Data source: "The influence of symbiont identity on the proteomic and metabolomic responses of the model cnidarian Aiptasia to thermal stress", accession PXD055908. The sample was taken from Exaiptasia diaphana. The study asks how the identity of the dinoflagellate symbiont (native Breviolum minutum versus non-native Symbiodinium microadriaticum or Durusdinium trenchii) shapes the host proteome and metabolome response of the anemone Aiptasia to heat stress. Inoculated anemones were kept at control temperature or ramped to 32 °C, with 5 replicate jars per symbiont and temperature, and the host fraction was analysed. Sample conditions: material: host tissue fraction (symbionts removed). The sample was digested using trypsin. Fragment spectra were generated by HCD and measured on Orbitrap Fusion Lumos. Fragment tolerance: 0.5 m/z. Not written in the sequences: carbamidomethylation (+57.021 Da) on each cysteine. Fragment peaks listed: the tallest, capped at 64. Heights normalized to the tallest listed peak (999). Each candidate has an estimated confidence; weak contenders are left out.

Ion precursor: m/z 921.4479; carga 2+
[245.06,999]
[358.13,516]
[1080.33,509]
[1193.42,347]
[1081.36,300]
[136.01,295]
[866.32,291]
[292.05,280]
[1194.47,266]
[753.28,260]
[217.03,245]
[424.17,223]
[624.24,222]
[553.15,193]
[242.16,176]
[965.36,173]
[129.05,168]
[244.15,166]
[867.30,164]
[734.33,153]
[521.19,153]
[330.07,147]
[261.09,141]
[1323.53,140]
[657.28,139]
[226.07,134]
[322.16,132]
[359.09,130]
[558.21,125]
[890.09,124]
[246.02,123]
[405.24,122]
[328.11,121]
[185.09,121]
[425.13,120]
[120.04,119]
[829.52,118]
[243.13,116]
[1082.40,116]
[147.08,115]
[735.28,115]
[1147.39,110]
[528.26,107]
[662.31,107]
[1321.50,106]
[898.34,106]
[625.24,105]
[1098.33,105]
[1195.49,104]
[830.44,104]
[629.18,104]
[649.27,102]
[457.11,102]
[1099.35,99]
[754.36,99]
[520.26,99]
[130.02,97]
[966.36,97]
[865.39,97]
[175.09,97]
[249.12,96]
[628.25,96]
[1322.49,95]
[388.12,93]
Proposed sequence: DEIYQIDVLEAEYNK 99%
Calculated mass: 1840.8731 Da | Intensity explained: 60% | Cleavages seen: 13 of 14 | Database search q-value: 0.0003 | Taxon: Exaiptasia diaphana | Precursor neutral mass: 1840.881 Da
Annotation: 129.05 y(1)-18, 136.01 imm. Y, 147.08 y(1), 217.03 a(2), 245.06 b(2), 261.09 y(2), 330.07 a(3), 358.13 b(3), 359.09 b(3) M+1, 424.17 y(3), 521.19 b(4), 553.15 y(4), 624.24 y(5), 625.24 y(5) M+1, 649.27 b(5), 734.33 a(6), 753.28 y(6), 754.36 y(6) M+1, 866.32 y(7), 867.30 y(7) M+1, 965.36 y(8), 966.36 y(8) M+1, 1080.33 y(9), 1081.36 y(9) M+1, 1193.42 y(10), 1194.47 y(10) M+1, 1321.50 y(11), 1322.49 y(11) M+1